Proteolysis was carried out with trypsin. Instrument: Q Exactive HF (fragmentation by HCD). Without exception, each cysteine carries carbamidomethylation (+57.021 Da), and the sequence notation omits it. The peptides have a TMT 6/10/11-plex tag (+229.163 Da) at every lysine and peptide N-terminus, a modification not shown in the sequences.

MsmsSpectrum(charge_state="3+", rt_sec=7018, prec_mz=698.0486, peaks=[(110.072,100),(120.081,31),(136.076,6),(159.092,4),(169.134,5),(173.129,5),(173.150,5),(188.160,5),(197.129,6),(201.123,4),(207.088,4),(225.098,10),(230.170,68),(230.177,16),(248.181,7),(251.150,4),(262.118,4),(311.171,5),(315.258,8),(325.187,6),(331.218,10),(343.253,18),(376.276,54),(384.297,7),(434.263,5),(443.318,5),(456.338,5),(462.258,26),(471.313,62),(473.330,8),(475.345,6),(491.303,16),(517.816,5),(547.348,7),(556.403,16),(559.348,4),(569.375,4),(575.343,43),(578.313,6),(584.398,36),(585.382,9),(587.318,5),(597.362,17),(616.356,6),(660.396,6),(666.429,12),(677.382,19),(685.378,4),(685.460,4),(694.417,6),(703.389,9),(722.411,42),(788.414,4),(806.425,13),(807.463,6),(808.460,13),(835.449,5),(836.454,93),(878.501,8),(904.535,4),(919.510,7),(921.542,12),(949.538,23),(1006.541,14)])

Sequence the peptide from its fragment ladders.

In neutral form, the 3+ precursor at m/z 698.0486 has a mass of 2091.124 Da.

y series (read from the C-terminus; start 19.018, water plus a proton):
y1 376.276: +357.258 = K(+229.16)
y2 491.303: +115.027 = D
y3 677.382: +186.079 = W
y4 806.425: +129.043 = E
y5 919.510: +113.085 = L/I
y6 1006.541: +87.031 = S
Remaining mass between the last y ion and MH+: 1085.59 = a gap (residues unknown)

The b-ion series, read from the N-terminus, with a start of 1.007 (one proton):
b1 331.218: +330.211 = T with the terminal +229.16
b2 462.258: +131.040 = M
b3 575.343: +113.085 = L/I
b4 722.411: +147.068 = F
b5 836.454: +114.043 = N
b6 949.538: +113.084 = L/I

Joining the ladders at b 949.538 and y 1006.541: 137.06 = H

Sequence matched: TMLFNIHSLEWDK (theoretical mass 2091.123 Da). The ladders do not distinguish L from I.

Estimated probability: 0.99
Peak labels:
110.072 H immonium
836.454 b5
230.170 intact tag
376.276 y1
575.343 b3
722.411 b4
120.081 F immonium
462.258 b2
949.538 b6
677.382 y3
491.303 y2
1006.541 y6
808.460 a5
806.425 y4
921.542 a6
331.218 b1
225.098 internal-HS
547.348 a3
919.510 y5
578.313 b8-H2O²⁺
694.417 a4
587.318 b8²⁺
173.129 internal-SL-CO
434.263 a2
201.123 internal-SL
159.092 W immonium
788.414 y4-H2O
262.118 internal-FN
207.088 internal-HS-H2O
251.150 internal-IH